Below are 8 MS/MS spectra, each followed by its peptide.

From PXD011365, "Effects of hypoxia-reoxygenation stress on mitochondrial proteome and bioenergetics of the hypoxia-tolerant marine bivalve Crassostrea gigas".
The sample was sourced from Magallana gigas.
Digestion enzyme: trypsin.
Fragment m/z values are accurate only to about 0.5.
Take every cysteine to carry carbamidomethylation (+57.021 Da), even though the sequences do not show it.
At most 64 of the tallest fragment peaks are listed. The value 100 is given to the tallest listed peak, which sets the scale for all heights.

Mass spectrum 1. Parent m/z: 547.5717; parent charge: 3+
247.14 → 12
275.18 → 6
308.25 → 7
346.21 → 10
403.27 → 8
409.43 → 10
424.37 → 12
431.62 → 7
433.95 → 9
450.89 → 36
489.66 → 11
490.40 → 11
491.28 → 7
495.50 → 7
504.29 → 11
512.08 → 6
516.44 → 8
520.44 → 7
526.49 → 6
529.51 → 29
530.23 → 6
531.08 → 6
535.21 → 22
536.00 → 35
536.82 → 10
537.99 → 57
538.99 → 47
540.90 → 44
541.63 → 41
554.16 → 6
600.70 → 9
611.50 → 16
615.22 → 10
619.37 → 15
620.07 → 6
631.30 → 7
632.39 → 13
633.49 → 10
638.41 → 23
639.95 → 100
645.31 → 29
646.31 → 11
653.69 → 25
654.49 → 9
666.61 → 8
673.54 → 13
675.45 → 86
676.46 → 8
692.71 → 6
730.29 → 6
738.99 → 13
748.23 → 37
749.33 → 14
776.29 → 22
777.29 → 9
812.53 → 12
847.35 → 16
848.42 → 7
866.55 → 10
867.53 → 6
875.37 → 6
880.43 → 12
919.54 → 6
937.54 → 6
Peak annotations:
ion	m/z
y4	504.29
y6 +DE	748.23
y7 +V	847.35
y7++	424.37
y8++ +M	489.66
y9++ +E	554.16
y10++ +N	611.50
y11++ +G	639.95
y12++ +A	675.45
y12+++	450.89
y5-H2O	615.22
y6-H2O	730.29
b2-NH3	275.18
b3-NH3	346.21
b4-NH3	403.27
b6-H2O	645.31
b7-H2O	776.29
b8-H2O	875.37
b13-H2O++	738.99
precursor-H2O+++	541.63
b6-H2O isotope	646.31
y6 isotope	749.33
b7-H2O isotope	777.29
y7 isotope	848.42
Match: QYAGNEMVDEGYHK (almost certain, 99%)
Precursor mass error: -0.2 ppm | Order not shown by the fragments: Q1-Y2, D9-E10, G11-K14

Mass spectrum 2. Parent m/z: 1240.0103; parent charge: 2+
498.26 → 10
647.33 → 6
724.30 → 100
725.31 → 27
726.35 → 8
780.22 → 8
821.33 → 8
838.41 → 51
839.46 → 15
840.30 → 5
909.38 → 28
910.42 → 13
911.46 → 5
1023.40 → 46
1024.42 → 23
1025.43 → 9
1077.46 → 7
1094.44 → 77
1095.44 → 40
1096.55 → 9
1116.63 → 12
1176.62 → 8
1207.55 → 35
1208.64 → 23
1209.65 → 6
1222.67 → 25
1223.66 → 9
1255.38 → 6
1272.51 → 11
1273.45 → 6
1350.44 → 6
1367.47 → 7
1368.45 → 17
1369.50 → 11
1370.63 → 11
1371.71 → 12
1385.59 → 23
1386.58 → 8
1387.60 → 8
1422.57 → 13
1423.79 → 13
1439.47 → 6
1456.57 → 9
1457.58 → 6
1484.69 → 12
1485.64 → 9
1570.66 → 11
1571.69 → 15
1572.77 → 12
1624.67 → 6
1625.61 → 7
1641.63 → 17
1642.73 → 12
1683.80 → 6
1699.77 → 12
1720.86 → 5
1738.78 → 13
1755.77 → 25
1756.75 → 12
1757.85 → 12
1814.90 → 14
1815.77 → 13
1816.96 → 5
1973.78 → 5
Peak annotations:
ion	m/z
y3 +CYR	498.26
y5 +PE	724.30
y6 +N	838.41
y7 +A	909.38
y8 +N	1023.40
y9 +A	1094.44
y10 +I	1207.55
y11 +Y	1370.63
y12 +N	1484.69
y13 +S	1571.69
y14 +Q	1699.77
y15 +D	1814.90
y19++	1116.63
b7	780.22
b11	1272.51
b12 +I	1385.59
b13 +A	1456.57
b14 +N	1570.66
b15 +A	1641.63
b16 +N	1755.77
y6-NH3	821.33
y9-NH3	1077.46
b6-H2O	647.33
b11-NH3	1255.38
b12-H2O	1367.47
b12-NH3	1368.45
b13-NH3	1439.47
b15-NH3	1624.67
b16-NH3	1738.78
y5 isotope	725.31
y6 isotope	839.46
y7 isotope	910.42
y8 isotope	1024.42
y9 isotope	1095.44
y10 isotope	1208.64
b11 isotope	1273.45
b12-NH3 isotope	1369.50
y11 isotope	1371.71
b12 isotope	1386.58
b13 isotope	1457.58
y12 isotope	1485.64
y13 isotope	1572.77
b15-NH3 isotope	1625.61
b15 isotope	1642.73
b16 isotope	1756.75
y15 isotope	1815.77
Match: SCCTGVDQSNYIANANPECYR (almost certain, 99%)
Precursor mass error: +2.5 ppm | Order not shown by the fragments: S1-C2, C3-V6, P17-E18, C19-R21

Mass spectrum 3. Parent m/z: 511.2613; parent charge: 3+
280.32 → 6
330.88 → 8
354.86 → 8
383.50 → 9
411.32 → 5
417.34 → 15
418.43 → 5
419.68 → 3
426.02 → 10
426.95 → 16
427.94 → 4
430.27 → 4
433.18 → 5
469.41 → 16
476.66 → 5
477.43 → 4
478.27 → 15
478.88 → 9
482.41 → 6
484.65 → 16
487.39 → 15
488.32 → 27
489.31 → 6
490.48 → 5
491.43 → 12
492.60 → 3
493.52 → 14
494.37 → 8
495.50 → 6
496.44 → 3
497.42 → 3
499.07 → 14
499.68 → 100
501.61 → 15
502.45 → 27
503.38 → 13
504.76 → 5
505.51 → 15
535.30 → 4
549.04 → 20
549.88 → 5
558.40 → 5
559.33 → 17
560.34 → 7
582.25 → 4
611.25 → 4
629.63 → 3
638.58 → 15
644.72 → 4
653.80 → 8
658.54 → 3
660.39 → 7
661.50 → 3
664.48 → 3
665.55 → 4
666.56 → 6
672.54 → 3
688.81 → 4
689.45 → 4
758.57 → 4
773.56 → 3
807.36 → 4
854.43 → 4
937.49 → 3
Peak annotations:
ion	m/z
y3 +NQR	417.34
y4 +A	488.32
y5 +A	559.33
y6 +T	660.39
y6++	330.88
y7 +L	773.56
y12++	666.56
b9++	487.39
b11++ +AA	558.40
b9-H2O++	478.27
precursor-H2O+++	505.51
y3 isotope	418.43
y4 isotope	489.31
y5 isotope	560.34
y6 isotope	661.50
Match: EADKVTDLTAANQR (almost certain, 99%)
Precursor mass error: -1.1 ppm | Order not shown by the fragments: E1-A2, D3-D7, N12-R14

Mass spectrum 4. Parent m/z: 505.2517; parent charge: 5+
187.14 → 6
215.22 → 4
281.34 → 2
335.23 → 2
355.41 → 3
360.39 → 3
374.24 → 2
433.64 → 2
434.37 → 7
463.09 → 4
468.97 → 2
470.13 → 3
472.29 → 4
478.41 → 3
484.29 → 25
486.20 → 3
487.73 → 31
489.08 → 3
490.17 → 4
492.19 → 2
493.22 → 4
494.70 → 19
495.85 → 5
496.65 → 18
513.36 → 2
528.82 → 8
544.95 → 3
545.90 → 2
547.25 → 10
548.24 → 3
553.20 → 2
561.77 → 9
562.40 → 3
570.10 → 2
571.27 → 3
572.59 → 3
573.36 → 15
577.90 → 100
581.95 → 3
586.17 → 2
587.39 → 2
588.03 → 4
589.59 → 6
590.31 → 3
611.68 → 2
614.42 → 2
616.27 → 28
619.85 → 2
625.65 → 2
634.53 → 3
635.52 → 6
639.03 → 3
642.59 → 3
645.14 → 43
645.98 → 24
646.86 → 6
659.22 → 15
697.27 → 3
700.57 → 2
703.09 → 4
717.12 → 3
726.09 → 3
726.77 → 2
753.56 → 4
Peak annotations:
ion	m/z
y2 +CR	335.23
y3 +V	434.37
y4 +L	547.25
y14+++	577.90
y15+++ +D	616.27
y16+++ +S	645.14
b2 +TI	215.22
b14+++	494.70
b18+++	659.22
y4 isotope	548.24
Match: TIMGSVSDFVVHHAHCPVLVCR with an M+1 precursor (highly likely, 90%)
Order not shown by the fragments: T1-I2, M3-V6, F9-A14, H15-V18, C21-R22

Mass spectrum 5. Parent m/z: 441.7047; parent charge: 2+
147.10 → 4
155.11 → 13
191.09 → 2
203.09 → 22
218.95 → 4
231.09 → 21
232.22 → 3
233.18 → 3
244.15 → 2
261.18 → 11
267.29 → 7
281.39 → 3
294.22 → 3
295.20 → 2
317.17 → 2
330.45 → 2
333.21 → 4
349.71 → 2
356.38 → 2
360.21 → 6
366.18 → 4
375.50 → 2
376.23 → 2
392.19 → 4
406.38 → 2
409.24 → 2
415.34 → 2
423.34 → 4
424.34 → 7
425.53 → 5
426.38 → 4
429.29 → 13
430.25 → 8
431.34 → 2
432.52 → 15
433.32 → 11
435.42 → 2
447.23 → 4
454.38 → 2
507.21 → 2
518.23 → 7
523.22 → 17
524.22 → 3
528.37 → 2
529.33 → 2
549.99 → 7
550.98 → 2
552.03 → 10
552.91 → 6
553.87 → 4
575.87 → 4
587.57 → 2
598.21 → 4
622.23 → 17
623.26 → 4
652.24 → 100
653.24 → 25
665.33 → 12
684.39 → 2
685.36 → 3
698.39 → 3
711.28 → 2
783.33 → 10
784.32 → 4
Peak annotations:
ion	m/z
y1 +K	147.10
y2 +N	261.18
y3 +D	376.23
y4 +F	523.22
y5 +E	652.24
y6 +M	783.33
y6++	392.19
b2 +VM	231.09
b3 +E	360.21
b4 +F	507.21
b5 +D	622.23
y2-NH3	244.15
a2	203.09
precursor-H2O++	432.52
y4 isotope	524.22
b5 isotope	623.26
y5 isotope	653.24
y6 isotope	784.32
Match: VMEFDNK (almost certain, 99%)
Precursor mass error: -0.5 ppm | Source protein: AIG1-type G domain-containing protein (A0A8W8NYC4) | Order not shown by the fragments: none

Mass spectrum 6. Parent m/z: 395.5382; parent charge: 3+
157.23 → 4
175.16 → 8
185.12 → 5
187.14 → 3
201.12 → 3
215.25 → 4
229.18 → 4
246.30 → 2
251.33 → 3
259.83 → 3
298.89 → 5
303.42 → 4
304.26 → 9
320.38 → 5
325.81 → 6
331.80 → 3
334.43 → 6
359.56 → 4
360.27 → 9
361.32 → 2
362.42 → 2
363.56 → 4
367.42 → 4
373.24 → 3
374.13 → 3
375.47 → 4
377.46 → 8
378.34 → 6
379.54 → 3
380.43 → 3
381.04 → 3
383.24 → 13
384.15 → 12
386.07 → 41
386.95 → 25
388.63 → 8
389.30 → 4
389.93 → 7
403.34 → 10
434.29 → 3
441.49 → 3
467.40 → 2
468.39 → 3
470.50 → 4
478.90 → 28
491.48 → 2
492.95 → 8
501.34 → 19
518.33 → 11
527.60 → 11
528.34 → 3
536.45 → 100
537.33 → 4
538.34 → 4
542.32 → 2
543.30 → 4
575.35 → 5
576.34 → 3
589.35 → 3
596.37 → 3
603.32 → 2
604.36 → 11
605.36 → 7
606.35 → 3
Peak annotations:
ion	m/z
y1 +R	175.16
y2 +E	304.26
y3 +V	403.34
y4 +D	518.33
y5 +A	589.35
y8++ +RPN	478.90
y9++ +D	536.45
b2 +ID	229.18
b5 +RPN	596.37
y4-NH3	501.34
Match: IDRPNADVER (almost certain, 99%)
Precursor mass error: -1.5 ppm | Order not shown by the fragments: R3-N5

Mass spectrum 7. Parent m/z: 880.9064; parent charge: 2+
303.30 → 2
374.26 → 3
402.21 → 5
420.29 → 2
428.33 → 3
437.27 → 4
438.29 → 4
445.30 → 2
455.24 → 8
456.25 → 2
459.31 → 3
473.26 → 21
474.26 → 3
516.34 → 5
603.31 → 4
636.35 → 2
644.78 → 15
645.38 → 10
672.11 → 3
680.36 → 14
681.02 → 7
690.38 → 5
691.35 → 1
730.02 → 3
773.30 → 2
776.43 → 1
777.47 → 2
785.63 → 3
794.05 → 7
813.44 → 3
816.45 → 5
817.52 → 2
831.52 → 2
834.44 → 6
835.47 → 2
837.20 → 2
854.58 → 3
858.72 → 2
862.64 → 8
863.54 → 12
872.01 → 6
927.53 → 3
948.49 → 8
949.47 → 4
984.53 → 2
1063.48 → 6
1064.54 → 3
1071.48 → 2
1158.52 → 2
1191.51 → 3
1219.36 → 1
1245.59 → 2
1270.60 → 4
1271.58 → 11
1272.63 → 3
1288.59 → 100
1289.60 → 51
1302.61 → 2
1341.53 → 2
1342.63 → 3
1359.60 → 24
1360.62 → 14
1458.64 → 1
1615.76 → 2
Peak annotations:
ion	m/z
y4	459.31
y5 +G	516.34
y6 +S	603.31
y7 +S	690.38
y8 +S	777.47
y9 +G	834.44
y10 +N	948.49
y11 +D	1063.48
y12 +Q	1191.51
y13 +P	1288.59
y13++	644.78
y14 +A	1359.60
y15++ +V	730.02
y16++ +Q	794.05
b4	402.21
b5 +A	473.26
b8 +PQD	813.44
b9 +N	927.53
b10 +G	984.53
b11 +S	1071.48
b12 +S	1158.52
b13 +S	1245.59
b14 +G	1302.61
y9-H2O	816.45
y13-H2O	1270.60
y13-NH3	1271.58
y14-NH3	1342.63
b5-H2O	455.24
b7-H2O	680.36
a4	374.26
precursor-H2O++	872.01
b5 isotope	474.26
y7 isotope	691.35
y9-H2O isotope	817.52
y9 isotope	835.47
y10 isotope	949.47
y11 isotope	1064.54
y13-NH3 isotope	1272.63
y13 isotope	1289.60
y14 isotope	1360.62
Match: SSQVAPQDNGSSSGPTNK (almost certain, 99%)
Precursor mass error: +0.5 ppm | Source protein: EB domain-containing protein (A0A8W8NVH3) | Order not shown by the fragments: P15-K18

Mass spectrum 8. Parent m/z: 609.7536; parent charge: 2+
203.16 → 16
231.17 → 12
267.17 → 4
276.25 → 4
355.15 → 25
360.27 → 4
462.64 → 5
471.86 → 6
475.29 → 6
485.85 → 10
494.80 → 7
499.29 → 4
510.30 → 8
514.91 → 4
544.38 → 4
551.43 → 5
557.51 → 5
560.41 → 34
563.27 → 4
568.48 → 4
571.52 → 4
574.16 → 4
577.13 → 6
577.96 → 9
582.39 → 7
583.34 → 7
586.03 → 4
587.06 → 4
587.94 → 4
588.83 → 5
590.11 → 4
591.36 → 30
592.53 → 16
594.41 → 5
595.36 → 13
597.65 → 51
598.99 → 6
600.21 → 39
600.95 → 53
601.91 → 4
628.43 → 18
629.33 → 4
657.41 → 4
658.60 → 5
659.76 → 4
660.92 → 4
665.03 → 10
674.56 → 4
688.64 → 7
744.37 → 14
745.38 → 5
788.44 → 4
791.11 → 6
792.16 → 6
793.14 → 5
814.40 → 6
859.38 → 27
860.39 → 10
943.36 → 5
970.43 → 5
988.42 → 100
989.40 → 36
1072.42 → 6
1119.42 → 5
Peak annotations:
ion	m/z
y2 +EK	276.25
y4 +YA	510.30
y5 +M[+15.9949]	657.41
y6 +S	744.37
y7 +D	859.38
y8 +E	988.42
y8++	494.80
y9 +M	1119.42
y9++	560.41
b2 +VM	231.17
b3 +E	360.27
b4 +D	475.29
b8	943.36
b9 +E	1072.42
y8-H2O	970.43
y8-H2O++	485.85
a2	203.16
precursor-H2O++	600.95
y6 isotope	745.38
y7 isotope	860.39
y8 isotope	989.40
Match: VMEDSM[+15.9949]YAEK (almost certain, 99%)
Precursor mass error: -1.5 ppm | Order not shown by the fragments: Y7-A8